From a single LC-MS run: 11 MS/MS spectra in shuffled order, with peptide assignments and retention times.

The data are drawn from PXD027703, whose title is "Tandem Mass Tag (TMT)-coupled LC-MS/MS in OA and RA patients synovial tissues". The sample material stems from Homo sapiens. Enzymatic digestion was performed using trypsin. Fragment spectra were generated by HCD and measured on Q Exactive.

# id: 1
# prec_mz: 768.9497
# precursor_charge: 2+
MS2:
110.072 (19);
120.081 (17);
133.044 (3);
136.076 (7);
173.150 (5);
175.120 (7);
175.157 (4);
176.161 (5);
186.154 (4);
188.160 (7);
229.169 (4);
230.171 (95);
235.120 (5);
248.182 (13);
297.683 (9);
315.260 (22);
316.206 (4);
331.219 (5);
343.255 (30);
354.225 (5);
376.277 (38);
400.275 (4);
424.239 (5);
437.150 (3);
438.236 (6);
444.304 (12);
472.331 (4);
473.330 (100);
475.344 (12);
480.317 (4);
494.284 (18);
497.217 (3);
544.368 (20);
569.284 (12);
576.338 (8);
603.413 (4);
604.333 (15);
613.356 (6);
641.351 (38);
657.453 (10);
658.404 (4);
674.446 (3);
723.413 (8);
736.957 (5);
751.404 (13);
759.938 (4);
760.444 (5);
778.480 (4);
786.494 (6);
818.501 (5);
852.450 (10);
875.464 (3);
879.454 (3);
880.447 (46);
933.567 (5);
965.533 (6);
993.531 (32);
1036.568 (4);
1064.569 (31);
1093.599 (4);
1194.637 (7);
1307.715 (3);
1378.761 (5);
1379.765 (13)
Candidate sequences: {"(+229.16)-LTC(+57.02)FELAPK(+229.16)": 0.99}
Identified fragments: 120.081 imm F, 133.044 imm C(cam), 230.171 whole tag, 315.260 a1, 343.255 b1, 376.277 y1, 437.150 int C(+57.02)FE, 444.304 b2, 473.330 y2, 544.368 y3, 576.338 a3, 604.333 b3, 657.453 y4, 723.413 a4, 751.404 b4, 759.938 p-H2O++, 760.444 p-NH3++, 786.494 y5, 852.450 a5, 880.447 b5, 933.567 y6, 965.533 a6, 993.531 b6, 1036.568 a7, 1064.569 b7, 1093.599 y7, 1194.637 y8
Elution time: 39.8 minutes

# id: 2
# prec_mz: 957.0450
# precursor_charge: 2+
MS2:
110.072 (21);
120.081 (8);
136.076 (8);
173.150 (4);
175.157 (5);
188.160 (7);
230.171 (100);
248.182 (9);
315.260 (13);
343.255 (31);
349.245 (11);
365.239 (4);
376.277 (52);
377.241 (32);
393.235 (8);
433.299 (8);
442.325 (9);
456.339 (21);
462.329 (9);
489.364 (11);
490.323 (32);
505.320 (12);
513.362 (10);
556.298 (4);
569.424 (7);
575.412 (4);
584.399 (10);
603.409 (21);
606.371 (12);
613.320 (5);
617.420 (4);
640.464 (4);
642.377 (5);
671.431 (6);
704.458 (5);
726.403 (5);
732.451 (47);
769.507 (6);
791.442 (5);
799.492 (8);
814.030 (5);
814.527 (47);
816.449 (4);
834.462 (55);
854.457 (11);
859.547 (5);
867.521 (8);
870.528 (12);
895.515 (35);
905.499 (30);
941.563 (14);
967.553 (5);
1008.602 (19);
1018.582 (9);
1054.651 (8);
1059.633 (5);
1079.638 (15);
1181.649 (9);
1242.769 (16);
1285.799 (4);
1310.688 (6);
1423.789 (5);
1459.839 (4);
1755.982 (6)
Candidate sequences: {"(+229.16)-FLLEYIAPMTEK(+229.16)": 0.90}
Identified fragments: 120.081 imm F, 136.076 imm Y, 230.171 whole tag, 349.245 a1, 376.277 y1, 377.241 b1, 462.329 a2, 490.323 b2, 505.320 y2, 575.412 a3, 603.409 b3, 606.371 y3, 704.458 a4, 732.451 b4, 816.449 y5-H2O, 834.462 y5, 867.521 a5, 895.515 b5, 905.499 y6, 1008.602 b6, 1018.582 y7, 1079.638 b7, 1181.649 y8, 1310.688 y9, 1423.789 y10
Elution time: 55.8 minutes

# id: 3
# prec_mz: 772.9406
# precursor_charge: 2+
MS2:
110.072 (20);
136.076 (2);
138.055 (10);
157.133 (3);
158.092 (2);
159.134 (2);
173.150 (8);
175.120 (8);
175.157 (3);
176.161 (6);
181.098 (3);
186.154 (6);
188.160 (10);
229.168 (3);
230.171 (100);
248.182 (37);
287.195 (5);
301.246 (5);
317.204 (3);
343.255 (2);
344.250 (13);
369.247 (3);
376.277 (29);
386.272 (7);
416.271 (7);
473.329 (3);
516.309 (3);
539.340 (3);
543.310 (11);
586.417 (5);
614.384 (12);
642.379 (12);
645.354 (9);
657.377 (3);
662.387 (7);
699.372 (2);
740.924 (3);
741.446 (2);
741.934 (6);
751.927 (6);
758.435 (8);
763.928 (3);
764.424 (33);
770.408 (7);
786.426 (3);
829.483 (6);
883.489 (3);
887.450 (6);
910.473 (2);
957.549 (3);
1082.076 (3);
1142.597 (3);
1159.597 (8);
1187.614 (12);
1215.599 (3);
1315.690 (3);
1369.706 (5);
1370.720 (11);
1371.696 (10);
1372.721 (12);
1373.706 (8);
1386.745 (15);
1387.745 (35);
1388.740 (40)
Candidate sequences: {"(+229.16)-RFEIAC(+57.02)YK(+229.16)": 0.99}
Identified fragments: 136.076 imm Y, 230.171 whole tag, 376.277 y1, 386.272 b1, 516.309 b2-NH3, 539.340 y2, 645.354 b3-NH3, 662.387 b3, 699.372 y3, 758.435 b4-NH3, 763.928 p-H2O++, 764.424 p-NH3++, 770.408 y4, 829.483 b5-NH3, 883.489 y5, 1159.597 y7
Elution time: 29.7 minutes

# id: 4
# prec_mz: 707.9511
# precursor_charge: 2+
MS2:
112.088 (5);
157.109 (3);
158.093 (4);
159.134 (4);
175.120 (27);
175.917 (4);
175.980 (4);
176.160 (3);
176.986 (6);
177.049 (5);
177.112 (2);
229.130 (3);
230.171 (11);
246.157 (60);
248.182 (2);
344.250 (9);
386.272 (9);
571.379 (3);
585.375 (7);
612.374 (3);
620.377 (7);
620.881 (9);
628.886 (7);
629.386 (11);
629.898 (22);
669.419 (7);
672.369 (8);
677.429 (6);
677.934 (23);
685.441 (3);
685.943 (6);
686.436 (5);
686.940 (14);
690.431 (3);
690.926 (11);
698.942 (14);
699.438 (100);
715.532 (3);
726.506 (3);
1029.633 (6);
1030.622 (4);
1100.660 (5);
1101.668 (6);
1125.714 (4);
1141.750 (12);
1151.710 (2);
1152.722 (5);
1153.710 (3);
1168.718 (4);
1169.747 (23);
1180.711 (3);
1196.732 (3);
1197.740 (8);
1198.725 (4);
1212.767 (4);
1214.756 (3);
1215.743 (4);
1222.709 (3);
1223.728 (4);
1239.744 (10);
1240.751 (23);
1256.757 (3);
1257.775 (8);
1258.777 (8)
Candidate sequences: {"(+229.16)-RK(+229.16)PVTEAR": 0.85}
Identified fragments: 112.088 imm R-NH3, 157.109 y1-H2O, 158.093 y1-NH3, 175.120 y1, 229.130 y2-NH3, 230.171 whole tag, 246.157 y2, 386.272 b1, 585.375 b6++, 672.369 y6, 698.942 p-H2O++, 699.438 p-NH3++, 715.532 a2, 726.506 b2-NH3, 1029.633 y7, 1141.750 a6, 1152.722 b6-NH3, 1169.747 b6
Elution time: 12.4 minutes

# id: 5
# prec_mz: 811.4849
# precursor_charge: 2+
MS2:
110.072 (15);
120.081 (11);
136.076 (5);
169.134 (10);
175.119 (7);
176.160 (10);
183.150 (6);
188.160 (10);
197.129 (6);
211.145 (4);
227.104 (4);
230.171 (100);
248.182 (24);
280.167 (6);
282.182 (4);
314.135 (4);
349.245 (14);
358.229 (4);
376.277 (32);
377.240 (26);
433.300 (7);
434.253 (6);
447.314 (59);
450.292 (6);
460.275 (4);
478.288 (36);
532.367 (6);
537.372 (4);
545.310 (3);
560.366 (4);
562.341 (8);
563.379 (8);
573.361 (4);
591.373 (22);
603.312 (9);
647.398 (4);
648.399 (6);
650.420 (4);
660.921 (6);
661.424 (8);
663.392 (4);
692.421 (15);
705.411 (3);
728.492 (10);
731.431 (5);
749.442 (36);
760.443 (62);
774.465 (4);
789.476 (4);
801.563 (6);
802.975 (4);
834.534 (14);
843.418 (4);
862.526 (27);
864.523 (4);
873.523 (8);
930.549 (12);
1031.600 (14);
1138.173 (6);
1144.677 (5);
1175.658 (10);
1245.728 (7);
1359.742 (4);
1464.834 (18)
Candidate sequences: {"(+229.16)-FTITGLPTDAK(+229.16)": 0.99}
Identified fragments: 120.081 imm F, 183.150 int LP-CO, 211.145 int LP, 230.171 whole tag, 314.135 int PTD, 349.245 a1, 376.277 y1, 377.240 b1, 447.314 y2, 450.292 a2, 460.275 b2-H2O, 478.288 b2, 545.310 y3-NH3, 562.341 y3, 563.379 a3, 573.361 b3-H2O, 591.373 b3, 663.392 y4, 692.421 b4, 731.431 b5-H2O, 749.442 b5, 760.443 y5, 802.975 p-NH3++, 834.534 a6, 862.526 b6, 873.523 y6, 930.549 y7, 1031.600 y8, 1144.677 y9, 1175.658 b9, 1245.728 y10
Elution time: 39.6 minutes

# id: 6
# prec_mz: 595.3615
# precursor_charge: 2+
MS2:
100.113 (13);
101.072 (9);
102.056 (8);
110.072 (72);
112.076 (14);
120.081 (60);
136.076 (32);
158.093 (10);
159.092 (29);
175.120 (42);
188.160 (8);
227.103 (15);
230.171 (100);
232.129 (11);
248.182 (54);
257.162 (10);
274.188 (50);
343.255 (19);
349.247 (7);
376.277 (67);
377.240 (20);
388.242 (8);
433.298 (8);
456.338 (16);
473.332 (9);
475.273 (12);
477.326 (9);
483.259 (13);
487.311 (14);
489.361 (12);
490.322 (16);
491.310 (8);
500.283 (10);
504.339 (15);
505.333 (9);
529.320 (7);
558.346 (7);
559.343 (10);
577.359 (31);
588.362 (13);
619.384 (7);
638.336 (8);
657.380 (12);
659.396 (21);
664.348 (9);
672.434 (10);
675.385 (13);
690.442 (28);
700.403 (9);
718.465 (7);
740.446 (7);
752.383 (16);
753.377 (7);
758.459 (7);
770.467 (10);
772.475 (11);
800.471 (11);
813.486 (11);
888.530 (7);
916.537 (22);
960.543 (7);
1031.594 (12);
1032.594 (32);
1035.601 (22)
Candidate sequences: {"(+229.16)-FLSLPEVR": 0.99}
Identified fragments: 102.056 imm E, 120.081 imm F, 158.093 y1-NH3, 175.120 y1, 230.171 whole tag, 257.162 y2-NH3, 274.188 y2, 349.247 a1, 377.240 b1, 483.259 y4-NH3, 490.322 b2, 500.283 y4, 559.343 b3-H2O, 577.359 b3, 672.434 b4-H2O, 690.442 b4, 700.403 y6, 813.486 y7, 916.537 b6
Elution time: 41.9 minutes

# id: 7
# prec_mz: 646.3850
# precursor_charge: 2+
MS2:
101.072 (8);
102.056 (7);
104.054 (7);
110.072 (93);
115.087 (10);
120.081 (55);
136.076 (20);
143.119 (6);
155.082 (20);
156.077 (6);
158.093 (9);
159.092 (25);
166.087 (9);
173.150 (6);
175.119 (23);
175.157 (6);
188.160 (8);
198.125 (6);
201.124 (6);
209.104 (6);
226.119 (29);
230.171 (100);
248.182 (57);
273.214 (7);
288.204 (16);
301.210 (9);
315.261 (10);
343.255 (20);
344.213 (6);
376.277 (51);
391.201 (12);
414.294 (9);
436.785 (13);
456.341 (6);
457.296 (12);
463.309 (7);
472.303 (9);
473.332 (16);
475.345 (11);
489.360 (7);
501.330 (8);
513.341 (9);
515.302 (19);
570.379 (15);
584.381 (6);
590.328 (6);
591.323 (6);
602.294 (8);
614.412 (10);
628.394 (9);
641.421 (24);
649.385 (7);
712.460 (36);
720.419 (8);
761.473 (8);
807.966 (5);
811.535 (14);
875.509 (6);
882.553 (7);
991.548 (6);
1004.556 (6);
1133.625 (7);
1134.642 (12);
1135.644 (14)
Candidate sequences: {"(+229.16)-ALSIFNELR": 0.99}
Identified fragments: 102.056 imm E, 120.081 imm F, 158.093 y1-NH3, 175.119 y1, 230.171 whole tag, 273.214 a1, 288.204 y2, 301.210 b1, 414.294 b2, 473.332 a3, 501.330 b3, 614.412 b4, 761.473 b5, 875.509 b6, 991.548 y8, 1004.556 b7
Elution time: 47.9 minutes

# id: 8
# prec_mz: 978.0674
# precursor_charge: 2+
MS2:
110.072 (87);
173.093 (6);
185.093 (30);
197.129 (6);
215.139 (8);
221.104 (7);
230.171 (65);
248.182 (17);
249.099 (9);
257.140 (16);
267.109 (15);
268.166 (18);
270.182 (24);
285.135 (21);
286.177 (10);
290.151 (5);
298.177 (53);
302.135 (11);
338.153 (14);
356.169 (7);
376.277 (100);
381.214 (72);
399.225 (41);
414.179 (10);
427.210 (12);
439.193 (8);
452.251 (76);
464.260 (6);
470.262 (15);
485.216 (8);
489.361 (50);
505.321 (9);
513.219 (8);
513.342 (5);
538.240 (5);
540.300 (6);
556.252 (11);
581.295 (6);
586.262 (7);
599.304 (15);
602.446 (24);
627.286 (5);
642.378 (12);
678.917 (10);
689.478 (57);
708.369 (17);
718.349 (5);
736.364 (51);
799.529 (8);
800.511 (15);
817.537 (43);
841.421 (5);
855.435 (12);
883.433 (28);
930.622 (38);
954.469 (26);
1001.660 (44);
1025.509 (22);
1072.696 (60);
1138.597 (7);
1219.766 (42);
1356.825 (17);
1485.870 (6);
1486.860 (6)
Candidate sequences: {"(+42.01)-AALTAEHFAALQSLLK(+229.16)": 0.99}
Identified fragments: 110.072 imm H, 173.093 int TA, 185.093 b2, 197.129 int LT-H2O, 215.139 int LT, 230.171 whole tag, 249.099 int EH-H2O, 257.140 int HF-CO, 267.109 int EH, 268.166 int ALT-H2O, 270.182 a3, 285.135 int HF, 286.177 int ALT, 290.151 int FAA, 298.177 b3, 302.135 int TAE, 376.277 y1, 381.214 b4-H2O, 399.225 b4, 414.179 int EHF, 427.210 int HFAA, 439.193 int TAEH, 452.251 b5-H2O, 470.262 b5, 485.216 int AEHF, 489.361 y2, 581.295 b6-H2O, 599.304 b6, 602.446 y3, 678.917 y10++, 689.478 y4, 708.369 a7, 718.349 b7-H2O, 736.364 b7, 799.529 y5-H2O, 800.511 y5-NH3, 817.537 y5, 855.435 a8, 883.433 b8, 930.622 y6, 954.469 b9, 1001.660 y7, 1025.509 b10, 1072.696 y8, 1138.597 b11, 1219.766 y9, 1356.825 y10, 1485.870 y11
Elution time: 55.2 minutes

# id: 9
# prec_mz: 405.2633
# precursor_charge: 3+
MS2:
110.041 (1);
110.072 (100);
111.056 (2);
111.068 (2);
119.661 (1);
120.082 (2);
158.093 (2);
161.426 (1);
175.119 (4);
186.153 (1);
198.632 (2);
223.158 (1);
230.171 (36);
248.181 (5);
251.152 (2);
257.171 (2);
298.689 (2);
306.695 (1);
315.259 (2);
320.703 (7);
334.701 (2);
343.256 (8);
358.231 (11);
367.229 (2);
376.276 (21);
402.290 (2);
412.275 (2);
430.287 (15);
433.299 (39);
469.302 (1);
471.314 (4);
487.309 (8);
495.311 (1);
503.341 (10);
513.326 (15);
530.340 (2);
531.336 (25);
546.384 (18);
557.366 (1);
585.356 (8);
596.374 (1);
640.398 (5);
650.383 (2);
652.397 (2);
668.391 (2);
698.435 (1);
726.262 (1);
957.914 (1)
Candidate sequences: {"(+229.16)-LSTHLGK(+229.16)": 0.99}
Identified fragments: 110.072 imm H, 223.158 int HL-CO, 230.171 whole tag, 251.152 int HL, 315.259 a1, 334.701 b4++, 343.256 b1, 376.276 y1, 402.290 a2, 412.275 b2-H2O, 430.287 b2, 433.299 y2, 503.341 a3, 513.326 b3-H2O, 531.336 b3, 546.384 y3, 640.398 a4, 650.383 b4-H2O, 668.391 b4
Elution time: 21.6 minutes

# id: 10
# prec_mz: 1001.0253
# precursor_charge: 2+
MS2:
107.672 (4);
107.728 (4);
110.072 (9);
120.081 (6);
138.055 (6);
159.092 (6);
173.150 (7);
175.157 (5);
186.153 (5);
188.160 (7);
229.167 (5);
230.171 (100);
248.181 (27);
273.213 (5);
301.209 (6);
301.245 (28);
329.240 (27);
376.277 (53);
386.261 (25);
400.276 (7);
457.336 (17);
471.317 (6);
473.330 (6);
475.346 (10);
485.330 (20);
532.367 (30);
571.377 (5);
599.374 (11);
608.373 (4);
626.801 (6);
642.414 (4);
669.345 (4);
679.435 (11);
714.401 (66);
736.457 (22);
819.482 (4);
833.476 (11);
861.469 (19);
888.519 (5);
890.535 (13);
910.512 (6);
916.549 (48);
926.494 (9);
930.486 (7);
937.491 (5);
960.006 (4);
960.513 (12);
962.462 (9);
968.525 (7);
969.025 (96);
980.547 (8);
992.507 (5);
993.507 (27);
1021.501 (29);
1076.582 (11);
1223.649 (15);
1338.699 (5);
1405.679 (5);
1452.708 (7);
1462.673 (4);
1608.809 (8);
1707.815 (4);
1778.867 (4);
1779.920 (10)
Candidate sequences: {"(+229.16)-VGVNDFC(+57.02)PM(+15.99)GFGVK(+229.16)": 0.99}
Identified fragments: 120.081 imm F, 230.171 whole tag, 301.245 a1, 329.240 b1, 376.277 y1, 386.261 b2, 457.336 a3, 475.346 y2, 485.330 b3, 532.367 y3, 571.377 a4, 599.374 b4, 679.435 y4, 714.401 b5, 736.457 y5, 833.476 a6, 861.469 b6, 916.549 y7-CH4SO, 969.025 p-CH4SO++, 980.547 y7, 992.507 p-NH3++, 993.507 a7, 1021.501 b7, 1076.582 y8-CH4SO, 1223.649 y9-CH4SO, 1405.679 b11-CH4SO, 1608.809 y13-CH4SO
Elution time: 39.8 minutes

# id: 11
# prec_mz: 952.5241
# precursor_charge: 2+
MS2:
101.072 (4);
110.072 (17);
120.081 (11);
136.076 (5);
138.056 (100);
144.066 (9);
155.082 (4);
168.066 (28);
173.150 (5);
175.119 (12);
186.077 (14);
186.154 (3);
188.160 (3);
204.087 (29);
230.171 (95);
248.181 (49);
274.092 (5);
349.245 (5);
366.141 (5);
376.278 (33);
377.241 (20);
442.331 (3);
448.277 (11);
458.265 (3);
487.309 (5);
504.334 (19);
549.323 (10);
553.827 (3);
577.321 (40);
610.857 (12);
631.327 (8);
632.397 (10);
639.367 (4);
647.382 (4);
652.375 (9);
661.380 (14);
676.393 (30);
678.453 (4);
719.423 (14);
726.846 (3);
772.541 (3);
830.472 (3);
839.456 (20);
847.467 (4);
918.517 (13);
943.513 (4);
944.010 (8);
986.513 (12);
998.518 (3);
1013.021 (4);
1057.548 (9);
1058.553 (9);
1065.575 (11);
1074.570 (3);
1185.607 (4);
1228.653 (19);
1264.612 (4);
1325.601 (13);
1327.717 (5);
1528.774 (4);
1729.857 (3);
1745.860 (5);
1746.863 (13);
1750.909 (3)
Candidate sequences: {"(+229.16)-FAEVYFAQSQQK(+229.16)": 0.99}
Identified fragments: 101.072 imm Q, 120.081 imm F, 136.076 imm Y, 230.171 whole tag, 349.245 a1, 376.278 y1, 377.241 b1, 448.277 b2, 487.309 y2-NH3, 504.334 y2, 549.323 a3, 577.321 b3, 632.397 y3, 676.393 b4, 719.423 y4, 830.472 y5-NH3, 839.456 b5, 847.467 y5, 918.517 y6, 943.513 p-H2O++, 944.010 p-NH3++, 986.513 b6, 1057.548 b7, 1058.553 b7 13C, 1065.575 y7, 1185.607 b8, 1228.653 y8, 1327.717 y9, 1528.774 b11
Elution time: 39.0 minutes